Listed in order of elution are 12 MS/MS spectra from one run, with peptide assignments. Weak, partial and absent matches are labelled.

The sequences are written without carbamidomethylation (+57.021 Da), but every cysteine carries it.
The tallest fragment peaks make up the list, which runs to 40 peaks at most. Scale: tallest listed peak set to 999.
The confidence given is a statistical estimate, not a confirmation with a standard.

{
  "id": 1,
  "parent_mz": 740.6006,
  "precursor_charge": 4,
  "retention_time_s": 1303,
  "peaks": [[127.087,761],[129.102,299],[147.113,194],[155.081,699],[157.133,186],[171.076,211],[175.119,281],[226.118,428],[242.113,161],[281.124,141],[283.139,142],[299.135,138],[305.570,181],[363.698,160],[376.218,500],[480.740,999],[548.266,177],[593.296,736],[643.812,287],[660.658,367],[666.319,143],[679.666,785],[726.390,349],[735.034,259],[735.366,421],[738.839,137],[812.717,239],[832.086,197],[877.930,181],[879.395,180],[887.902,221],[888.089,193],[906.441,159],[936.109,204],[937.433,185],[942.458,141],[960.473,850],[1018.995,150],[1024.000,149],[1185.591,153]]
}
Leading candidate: GPSGPQGPSGP[Oxidation]P[Oxidation]GPKGNSGEPGAP[Oxidation]GNKGDTGAK
Posterior probability: 10%
Could also be: GPSGPQGPSGPP[Oxidation]GP[Oxidation]KGNSGEPGAP[Oxidation]GNKGDTGAK (10%); GPSGPQGP[Oxidation]SGPP[Oxidation]GPKGNSGEPGAP[Oxidation]GNKGDTGAK (10%); GPSGP[Oxidation]QGPSGPP[Oxidation]GPKGNSGEPGAP[Oxidation]GNKGDTGAK (10%)
Same sequence; the site is what is uncertain.
Ions assigned (first sequence): 127.087 [a2] | 129.102 [y1-H2O] | 147.113 [y1] | 155.081 [b2] | 171.076 [internal-GP[Oxidation]] | 226.118 [internal-PQ] | 242.113 [b3] | 281.124 [b4-H2O] | 283.139 [internal-GPQ] | 299.135 [b4] | 376.218 [y4] | 480.740 [y10++] | 548.266 [y6] | 593.296 [y13++] | 812.717 [y27+++] | 879.395 [b20-NH3++] | 887.902 [b20++] | 942.458 [y10-H2O] | 960.473 [y10] | 1185.591 [y13]

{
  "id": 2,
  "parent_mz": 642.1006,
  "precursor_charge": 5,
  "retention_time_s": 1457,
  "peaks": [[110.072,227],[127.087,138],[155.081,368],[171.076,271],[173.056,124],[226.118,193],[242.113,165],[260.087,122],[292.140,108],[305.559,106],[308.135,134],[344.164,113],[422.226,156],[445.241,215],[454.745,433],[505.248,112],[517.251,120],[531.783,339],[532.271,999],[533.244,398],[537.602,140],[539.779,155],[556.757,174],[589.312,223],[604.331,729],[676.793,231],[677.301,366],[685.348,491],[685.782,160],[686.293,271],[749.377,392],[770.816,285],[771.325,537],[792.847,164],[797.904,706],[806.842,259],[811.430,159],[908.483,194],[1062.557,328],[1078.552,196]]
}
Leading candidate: DGSPGGKGDRGENGSP[Oxidation]GAPGAPGHP[Oxidation]GPP[Oxidation]GPVGPSGK
Posterior probability: 15%
Could also be: DGSPGGKGDRGENGSP[Oxidation]GAPGAP[Oxidation]GHPGPP[Oxidation]GPVGPSGK (15%)
Same sequence; the site is what is uncertain.
Ions assigned (first sequence): 110.072 [immonium H] | 127.087 [internal-PG-CO] | 155.081 [internal-PG] | 171.076 [internal-P[Oxidation]G] | 173.056 [b2] | 226.118 [internal-GAP] | 242.113 [internal-GSP] | 260.087 [b3] | 292.140 [internal-PGH] | 308.135 [internal-GHP[Oxidation]] | 445.241 [y5] | 454.745 [y10++] | 517.251 [internal-PGAPGH] | 532.271 [y18+++] | 539.779 [y12++] | 685.348 [y15++] | 686.293 [b15++] | 749.377 [y17++] | 771.325 [b9] | 797.904 [y18++] | 811.430 [y9] | 908.483 [y10] | 1078.552 [y12]

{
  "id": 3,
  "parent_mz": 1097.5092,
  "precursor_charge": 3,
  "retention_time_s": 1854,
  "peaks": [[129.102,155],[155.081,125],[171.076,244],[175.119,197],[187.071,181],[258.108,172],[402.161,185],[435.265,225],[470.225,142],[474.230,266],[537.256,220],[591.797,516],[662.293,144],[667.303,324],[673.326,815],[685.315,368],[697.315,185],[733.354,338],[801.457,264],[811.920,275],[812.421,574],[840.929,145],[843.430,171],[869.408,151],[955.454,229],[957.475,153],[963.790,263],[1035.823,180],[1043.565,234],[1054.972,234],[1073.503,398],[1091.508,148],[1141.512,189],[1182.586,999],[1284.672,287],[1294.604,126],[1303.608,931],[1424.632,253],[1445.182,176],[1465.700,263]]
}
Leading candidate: GEAGSP[Oxidation]GIP[Oxidation]GPKGEDGKDGSPGEPGANGLP[Oxidation]GAAGER
Posterior probability: 35%
Ions assigned: 155.081 [internal-GP] | 171.076 [internal-P[Oxidation]G] | 175.119 [y1] | 187.071 [b2] | 258.108 [b3] | 402.161 [b5] | 591.797 [y13++] | 667.303 [b8-H2O] | 673.326 [y7] | 685.315 [b8] | 733.354 [y16++] | 843.430 [y9] | 955.454 [y21++] | 957.475 [y10] | 1054.972 [b23++] | 1091.508 [prec-H2O+++] | 1182.586 [y13] | 1294.604 [y14-NH3] | 1303.608 [y28++] | 1445.182 [y31++] | 1465.700 [y16]

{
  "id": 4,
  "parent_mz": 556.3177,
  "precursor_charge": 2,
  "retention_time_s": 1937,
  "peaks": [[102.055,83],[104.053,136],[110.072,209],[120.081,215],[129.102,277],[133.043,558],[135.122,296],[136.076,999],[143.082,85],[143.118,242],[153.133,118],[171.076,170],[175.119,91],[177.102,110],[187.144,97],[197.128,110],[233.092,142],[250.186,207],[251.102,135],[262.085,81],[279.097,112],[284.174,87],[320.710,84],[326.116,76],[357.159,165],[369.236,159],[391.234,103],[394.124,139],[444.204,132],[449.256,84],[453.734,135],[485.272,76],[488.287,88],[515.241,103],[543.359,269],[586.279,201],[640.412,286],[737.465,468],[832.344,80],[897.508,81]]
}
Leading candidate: ITCPPPPVPK[Label:13C(6)]
Posterior probability: 99%
Ions assigned: 133.043 [immonium C(cam)] | 135.122 [y1-H2O] | 153.133 [y1] | 187.144 [a2] | 197.128 [b2-H2O] | 250.186 [y2] | 320.710 [y6++] | 357.159 [b3-H2O] | 369.236 [y7++] | 391.234 [internal-PPPV] | 449.256 [y8++] | 488.287 [internal-PPPPV] | 543.359 [y5] | 640.412 [y6] | 737.465 [y7]

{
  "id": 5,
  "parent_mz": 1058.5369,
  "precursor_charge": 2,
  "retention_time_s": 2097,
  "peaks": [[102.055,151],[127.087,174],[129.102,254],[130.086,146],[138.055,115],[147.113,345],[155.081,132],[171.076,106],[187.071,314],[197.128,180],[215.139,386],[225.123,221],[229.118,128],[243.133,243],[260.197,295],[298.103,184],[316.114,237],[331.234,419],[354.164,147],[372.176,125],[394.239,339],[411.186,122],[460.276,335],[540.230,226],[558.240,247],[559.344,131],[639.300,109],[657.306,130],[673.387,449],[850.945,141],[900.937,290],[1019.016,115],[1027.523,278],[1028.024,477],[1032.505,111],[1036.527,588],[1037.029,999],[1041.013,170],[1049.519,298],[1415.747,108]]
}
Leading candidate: ELEGEVENEQKRN[Deamidated]VEAIK via the M+1 peak
Posterior probability: 70%
Could also be: ELEGEVEN[Deamidated]EQKRNVEAIK via the M+1 peak (5%); ELEGEVENEQKRNVEAIK via the M+2 peak (5%)
The 1 Da shift has two readings: isotope or deamidation.
Ions assigned (first sequence): 102.055 [a1] | 129.102 [y1-H2O] | 130.086 [y1-NH3] | 147.113 [y1] | 187.071 [internal-EG] | 215.139 [a2] | 225.123 [b2-H2O] | 229.118 [internal-EV] | 243.133 [b2] | 260.197 [y2] | 298.103 [internal-EGE-H2O] | 316.114 [internal-EGE] | 331.234 [y3] | 354.164 [b3-H2O] | 372.176 [b3] | 411.186 [b4-H2O] | 460.276 [y4] | 540.230 [b5-H2O] | 558.240 [b5] | 559.344 [y5] | 639.300 [b6-H2O] | 657.306 [b6] | 1049.519 [prec-NH3++]

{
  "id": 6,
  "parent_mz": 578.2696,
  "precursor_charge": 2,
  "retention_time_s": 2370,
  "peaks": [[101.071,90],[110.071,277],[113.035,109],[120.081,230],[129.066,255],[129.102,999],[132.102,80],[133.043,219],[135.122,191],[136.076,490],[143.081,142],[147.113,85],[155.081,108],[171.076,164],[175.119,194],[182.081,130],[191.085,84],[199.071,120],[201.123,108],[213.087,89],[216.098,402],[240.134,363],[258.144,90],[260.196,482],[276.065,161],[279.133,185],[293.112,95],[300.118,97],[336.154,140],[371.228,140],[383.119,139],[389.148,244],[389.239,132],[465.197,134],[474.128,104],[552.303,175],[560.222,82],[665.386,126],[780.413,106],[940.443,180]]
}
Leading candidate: TNCDLYEKL
Posterior probability: 99%
Ions assigned: 132.102 [y1] | 133.043 [immonium C(cam)] | 136.076 [immonium Y] | 199.071 [b2-NH3] | 216.098 [b2] | 260.196 [y2] | 371.228 [y3-H2O] | 389.148 [internal-CDL] | 389.239 [y3] | 474.128 [b4-NH3] | 552.303 [y4] | 665.386 [y5] | 780.413 [y6] | 940.443 [y7]

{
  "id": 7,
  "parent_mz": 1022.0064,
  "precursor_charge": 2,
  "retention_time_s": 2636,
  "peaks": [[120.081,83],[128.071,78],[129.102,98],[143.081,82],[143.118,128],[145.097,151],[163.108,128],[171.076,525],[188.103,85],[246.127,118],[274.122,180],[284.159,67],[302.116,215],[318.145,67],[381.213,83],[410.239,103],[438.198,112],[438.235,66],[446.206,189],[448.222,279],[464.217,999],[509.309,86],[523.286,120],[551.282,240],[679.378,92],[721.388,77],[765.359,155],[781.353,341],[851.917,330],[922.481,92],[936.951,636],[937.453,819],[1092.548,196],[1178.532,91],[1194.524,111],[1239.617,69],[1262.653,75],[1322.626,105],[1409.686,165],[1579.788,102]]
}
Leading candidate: GLP[Oxidation]GPP[Oxidation]GIKGPAGMP[Oxidation]GFP[Oxidation]GM[Oxidation]K
Posterior probability: 40%
Ions assigned: 120.081 [immonium F] | 129.102 [y1-H2O] | 143.081 [internal-P[Oxidation]G-CO] | 143.118 [a2] | 171.076 [internal-P[Oxidation]G] | 284.159 [b3] | 302.116 [internal-GMP[Oxidation]] | 318.145 [internal-P[Oxidation]GF] | 381.213 [internal-LP[Oxidation]GP] | 410.239 [a5] | 438.198 [internal-P[Oxidation]GPP[Oxidation]G] | 438.235 [b5] | 446.206 [y4-H2O] | 464.217 [y4] | 509.309 [internal-PP[Oxidation]GIK] | 523.286 [a6] | 551.282 [b6] | 721.388 [b8] | 781.353 [y7] | 851.917 [y17++] | 936.951 [y19++] | 937.453 [y19++ M+1] | 1194.524 [y12] | 1262.653 [b14] | 1322.626 [y13] | 1579.788 [b17]

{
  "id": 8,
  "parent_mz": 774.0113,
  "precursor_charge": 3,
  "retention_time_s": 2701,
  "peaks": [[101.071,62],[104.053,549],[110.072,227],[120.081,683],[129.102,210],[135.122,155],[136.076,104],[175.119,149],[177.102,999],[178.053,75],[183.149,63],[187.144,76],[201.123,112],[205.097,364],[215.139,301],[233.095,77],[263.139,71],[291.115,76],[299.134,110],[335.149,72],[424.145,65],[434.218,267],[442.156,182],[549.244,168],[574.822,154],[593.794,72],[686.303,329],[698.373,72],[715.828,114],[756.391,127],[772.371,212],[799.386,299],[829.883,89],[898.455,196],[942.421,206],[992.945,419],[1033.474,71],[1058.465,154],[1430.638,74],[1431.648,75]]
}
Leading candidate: GFMTN[Ammonia-loss]GADIDECKVIHDVCR
Posterior probability: 70%
Ions assigned: 104.053 [immonium M] | 110.072 [immonium H] | 120.081 [immonium F] | 175.119 [y1] | 177.102 [a2] | 205.097 [b2] | 233.095 [internal-MT] | 335.149 [y2] | 434.218 [y3] | 549.244 [y4] | 593.794 [y9++] | 686.303 [y5] | 715.828 [y11++] | 772.371 [y12++] | 799.386 [y6] | 829.883 [y13++] | 898.455 [y7] | 942.421 [y16++] | 992.945 [y17++] | 1058.465 [y18++] | 1430.638 [y11] | 1431.648 [y11 M+1]

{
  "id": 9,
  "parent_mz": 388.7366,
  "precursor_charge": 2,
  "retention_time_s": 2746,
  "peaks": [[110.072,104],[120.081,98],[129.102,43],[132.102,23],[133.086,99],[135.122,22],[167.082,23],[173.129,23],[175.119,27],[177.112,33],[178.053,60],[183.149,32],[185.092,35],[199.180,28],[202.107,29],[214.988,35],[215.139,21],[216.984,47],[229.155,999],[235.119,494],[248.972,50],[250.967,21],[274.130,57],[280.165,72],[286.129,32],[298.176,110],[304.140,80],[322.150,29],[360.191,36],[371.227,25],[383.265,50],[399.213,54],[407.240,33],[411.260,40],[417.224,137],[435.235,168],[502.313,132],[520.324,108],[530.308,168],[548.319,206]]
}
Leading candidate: HPSLIPL
Posterior probability: 95%
Ions assigned: 110.072 [immonium H] | 132.102 [y1] | 167.082 [internal-PS-H2O] | 185.092 [internal-PS] | 229.155 [y2] | 235.119 [b2] | 280.165 [internal-PSL-H2O] | 298.176 [internal-PSL] | 304.140 [b3-H2O] | 322.150 [b3] | 407.240 [a4] | 411.260 [internal-PSLI] | 417.224 [b4-H2O] | 435.235 [b4] | 520.324 [a5] | 530.308 [b5-H2O] | 548.319 [b5]

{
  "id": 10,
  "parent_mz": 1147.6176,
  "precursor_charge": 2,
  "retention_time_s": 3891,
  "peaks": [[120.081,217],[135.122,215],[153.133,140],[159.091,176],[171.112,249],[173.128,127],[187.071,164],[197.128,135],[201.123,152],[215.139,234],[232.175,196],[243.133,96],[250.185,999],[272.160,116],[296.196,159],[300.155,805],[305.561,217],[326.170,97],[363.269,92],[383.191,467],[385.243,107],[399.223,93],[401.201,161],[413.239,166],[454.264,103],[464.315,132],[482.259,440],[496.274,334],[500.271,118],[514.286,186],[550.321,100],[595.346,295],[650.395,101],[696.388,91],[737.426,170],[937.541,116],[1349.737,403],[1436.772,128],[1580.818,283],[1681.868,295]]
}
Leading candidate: LGELTVTGSSPDSLSLSWTIPK[Label:13C(6)]
Posterior probability: 99%
Ions assigned: 135.122 [y1-H2O] | 153.133 [y1] | 159.091 [immonium W] | 171.112 [b2] | 173.128 [internal-TV-CO] | 187.071 [internal-GE] | 197.128 [internal-LT-H2O] | 201.123 [internal-TV] | 215.139 [internal-LT] | 232.175 [y2-H2O] | 243.133 [internal-EL] | 250.185 [y2] | 272.160 [a3] | 300.155 [b3] | 363.269 [y3] | 385.243 [a4] | 401.201 [internal-GELT] | 413.239 [b4] | 464.315 [y4] | 496.274 [b5-H2O] | 514.286 [b5] | 595.346 [b6-H2O] | 650.395 [y5] | 696.388 [b7-H2O] | 737.426 [y6] | 937.541 [y8] | 1349.737 [y12] | 1436.772 [y13] | 1580.818 [y15] | 1681.868 [y16]

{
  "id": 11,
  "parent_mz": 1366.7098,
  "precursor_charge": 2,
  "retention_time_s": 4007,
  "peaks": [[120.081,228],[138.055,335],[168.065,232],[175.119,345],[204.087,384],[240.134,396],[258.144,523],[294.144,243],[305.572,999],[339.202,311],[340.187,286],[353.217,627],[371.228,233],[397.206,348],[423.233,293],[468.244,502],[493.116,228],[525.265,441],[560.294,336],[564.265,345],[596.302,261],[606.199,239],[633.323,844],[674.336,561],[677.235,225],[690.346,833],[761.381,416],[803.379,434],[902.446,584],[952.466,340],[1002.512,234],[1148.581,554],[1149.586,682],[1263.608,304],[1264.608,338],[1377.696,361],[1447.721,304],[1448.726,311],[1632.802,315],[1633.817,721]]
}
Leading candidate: GLSLVGGESANIGQALDFVVENHFTR via the M+2 peak
Posterior probability: 90%
Ions assigned: 120.081 [immonium F] | 175.119 [y1] | 240.134 [b3-H2O] | 258.144 [b3] | 353.217 [b4-H2O] | 371.228 [b4] | 423.233 [y3] | 560.294 [y4] | 674.336 [y5] | 803.379 [y6] | 902.446 [y7] | 1148.581 [y9] | 1149.586 [y9 M+1] | 1263.608 [y10] | 1264.608 [y10 M+1] | 1447.721 [y12] | 1448.726 [y12 M+1] | 1632.802 [y14] | 1633.817 [y14 M+1]

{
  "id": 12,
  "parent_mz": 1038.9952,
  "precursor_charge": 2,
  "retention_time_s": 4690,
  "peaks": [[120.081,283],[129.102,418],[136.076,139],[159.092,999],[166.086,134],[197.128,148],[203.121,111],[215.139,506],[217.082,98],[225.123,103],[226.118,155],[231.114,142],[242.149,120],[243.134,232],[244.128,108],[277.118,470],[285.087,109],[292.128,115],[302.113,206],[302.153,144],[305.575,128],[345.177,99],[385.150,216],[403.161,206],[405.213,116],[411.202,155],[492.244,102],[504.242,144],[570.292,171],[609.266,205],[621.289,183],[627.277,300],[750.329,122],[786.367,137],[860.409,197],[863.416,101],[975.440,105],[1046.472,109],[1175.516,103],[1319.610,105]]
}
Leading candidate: ELWDTLYQLETDKFEF
Posterior probability: 90%
Ions assigned: 120.081 [immonium F] | 136.076 [immonium Y] | 159.092 [immonium W] | 166.086 [y1] | 215.139 [a2] | 217.082 [internal-DT] | 225.123 [b2-H2O] | 242.149 [internal-QL] | 243.134 [b2] | 244.128 [internal-DK] | 277.118 [y2-H2O] | 292.128 [internal-YQ] | 302.113 [internal-WD] | 345.177 [internal-TDK] | 385.150 [internal-WDT-H2O] | 403.161 [internal-WDT] | 405.213 [internal-LYQ] | 411.202 [b3-H2O] | 492.244 [internal-TDKF] | 570.292 [y4] | 627.277 [b5-H2O] | 786.367 [y6] | 1319.610 [y10]

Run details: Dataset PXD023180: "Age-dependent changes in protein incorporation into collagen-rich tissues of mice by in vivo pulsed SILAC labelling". Organism: Mus musculus. Sample conditions: treatment: pulsed SILAC heavy lysine diet. The proteins were cleaved with trypsin. Spectra were acquired by HCD fragmentation.